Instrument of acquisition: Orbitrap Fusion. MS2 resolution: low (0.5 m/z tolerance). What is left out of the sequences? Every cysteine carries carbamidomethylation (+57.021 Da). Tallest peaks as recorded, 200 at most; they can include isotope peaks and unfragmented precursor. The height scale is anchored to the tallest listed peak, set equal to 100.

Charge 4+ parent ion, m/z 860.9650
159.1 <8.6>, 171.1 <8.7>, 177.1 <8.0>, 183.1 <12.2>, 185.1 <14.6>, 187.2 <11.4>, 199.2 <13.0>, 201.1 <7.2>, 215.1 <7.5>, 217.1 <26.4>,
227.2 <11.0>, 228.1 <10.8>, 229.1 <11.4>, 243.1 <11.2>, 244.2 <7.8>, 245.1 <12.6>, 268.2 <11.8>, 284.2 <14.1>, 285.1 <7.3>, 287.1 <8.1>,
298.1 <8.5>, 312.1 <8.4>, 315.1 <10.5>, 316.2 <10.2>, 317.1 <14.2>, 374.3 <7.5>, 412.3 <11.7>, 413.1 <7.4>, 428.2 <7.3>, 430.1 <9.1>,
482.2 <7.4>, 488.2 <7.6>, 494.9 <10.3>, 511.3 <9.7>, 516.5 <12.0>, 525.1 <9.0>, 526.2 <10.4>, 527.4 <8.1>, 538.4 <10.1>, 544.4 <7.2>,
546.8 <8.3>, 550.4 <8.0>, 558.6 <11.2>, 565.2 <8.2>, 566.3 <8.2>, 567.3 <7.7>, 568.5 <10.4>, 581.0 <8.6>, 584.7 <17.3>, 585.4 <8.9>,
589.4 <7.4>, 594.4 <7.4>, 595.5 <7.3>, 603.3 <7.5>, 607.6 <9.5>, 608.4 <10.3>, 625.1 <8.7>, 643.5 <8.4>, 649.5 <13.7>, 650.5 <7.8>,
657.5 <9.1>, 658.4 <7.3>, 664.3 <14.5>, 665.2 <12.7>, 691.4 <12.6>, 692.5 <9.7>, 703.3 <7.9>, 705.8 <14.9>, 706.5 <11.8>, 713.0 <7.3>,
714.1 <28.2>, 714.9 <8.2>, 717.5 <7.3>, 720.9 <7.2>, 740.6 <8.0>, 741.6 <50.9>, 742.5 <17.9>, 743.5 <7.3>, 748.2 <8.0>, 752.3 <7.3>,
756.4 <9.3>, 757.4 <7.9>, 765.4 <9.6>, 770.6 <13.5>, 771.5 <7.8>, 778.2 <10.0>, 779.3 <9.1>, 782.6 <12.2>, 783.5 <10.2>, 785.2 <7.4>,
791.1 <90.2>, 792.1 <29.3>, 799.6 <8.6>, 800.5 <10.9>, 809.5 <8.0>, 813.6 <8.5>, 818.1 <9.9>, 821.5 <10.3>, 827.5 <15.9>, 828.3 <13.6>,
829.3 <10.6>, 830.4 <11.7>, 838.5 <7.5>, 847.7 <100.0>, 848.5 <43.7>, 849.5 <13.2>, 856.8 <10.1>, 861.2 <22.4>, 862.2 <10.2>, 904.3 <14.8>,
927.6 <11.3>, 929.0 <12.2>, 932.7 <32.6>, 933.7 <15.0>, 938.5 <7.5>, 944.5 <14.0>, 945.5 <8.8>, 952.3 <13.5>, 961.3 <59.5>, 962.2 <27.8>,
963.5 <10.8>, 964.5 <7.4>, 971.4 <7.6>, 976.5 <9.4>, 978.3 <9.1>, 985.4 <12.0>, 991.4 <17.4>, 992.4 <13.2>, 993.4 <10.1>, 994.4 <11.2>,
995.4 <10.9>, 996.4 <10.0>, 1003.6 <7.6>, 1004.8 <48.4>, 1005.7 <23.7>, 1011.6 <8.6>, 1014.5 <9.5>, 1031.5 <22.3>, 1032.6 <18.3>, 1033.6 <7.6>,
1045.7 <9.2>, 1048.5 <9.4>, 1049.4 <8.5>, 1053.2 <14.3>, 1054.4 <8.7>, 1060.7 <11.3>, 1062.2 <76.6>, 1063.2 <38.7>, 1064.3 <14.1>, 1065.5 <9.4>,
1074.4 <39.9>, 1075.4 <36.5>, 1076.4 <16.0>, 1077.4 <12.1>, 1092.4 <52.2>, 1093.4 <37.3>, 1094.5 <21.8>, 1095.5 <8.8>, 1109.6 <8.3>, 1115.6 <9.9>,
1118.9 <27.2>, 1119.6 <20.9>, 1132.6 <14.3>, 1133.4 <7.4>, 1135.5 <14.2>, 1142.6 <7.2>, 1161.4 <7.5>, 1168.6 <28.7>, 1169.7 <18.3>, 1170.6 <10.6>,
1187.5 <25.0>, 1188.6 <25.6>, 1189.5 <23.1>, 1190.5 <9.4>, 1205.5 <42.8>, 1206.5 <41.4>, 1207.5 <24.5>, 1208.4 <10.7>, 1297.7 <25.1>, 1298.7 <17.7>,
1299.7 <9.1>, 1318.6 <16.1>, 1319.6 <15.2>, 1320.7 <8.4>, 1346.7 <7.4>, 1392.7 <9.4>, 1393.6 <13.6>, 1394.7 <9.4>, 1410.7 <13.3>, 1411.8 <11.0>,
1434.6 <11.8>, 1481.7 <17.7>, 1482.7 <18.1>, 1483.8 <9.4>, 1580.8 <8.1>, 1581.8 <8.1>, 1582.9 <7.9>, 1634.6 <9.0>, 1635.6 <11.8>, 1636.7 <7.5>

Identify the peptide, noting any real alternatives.
1. MLEGPHYYTILDSGGIIVAIEHSSR(+10.01)PINVIK(+8.01) - 99%

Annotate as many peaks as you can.
y15++ at 847.7, y14++ at 791.1, y20++ at 1062.2, y18++ at 961.3, b9 at 1092.4, y13++ at 741.6, y19++ at 1004.8, b10 or b22++ at 1205.5, b9-H2O at 1074.4, b9 isotope at 1093.4, y17++ at 932.7, y10 at 1168.6, y21++ at 1118.9, a2 at 217.1, y11 at 1297.7, b10-H2O at 1187.5, y9 at 1031.5, y9 isotope at 1032.6, y10 isotope at 1169.7, y13 isotope at 1482.7, y13 at 1481.7, y11 isotope at 1298.7, b8 at 991.4, b11 at 1318.6, b11 isotope at 1319.6, y16++ at 904.3, y8 at 944.5, y12 at 1410.7, b8 isotope at 992.4, b2 at 245.1, y6 at 691.4, y2 at 268.2, y12 isotope at 1411.8, b15++ at 818.1, b15 at 1634.6, y8 isotope at 945.5, b9++ at 546.8, y14 isotope at 1581.8, y14 at 1580.8, b18-H2O++ at 971.4, b3 at 374.3, y15-H2O++ at 838.5, y5 at 594.4, b12++ at 717.5

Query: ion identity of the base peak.
m/z 847.7, ion y15++, the last 15 residues (IVAIEHSSRPINVIK), charge 2+.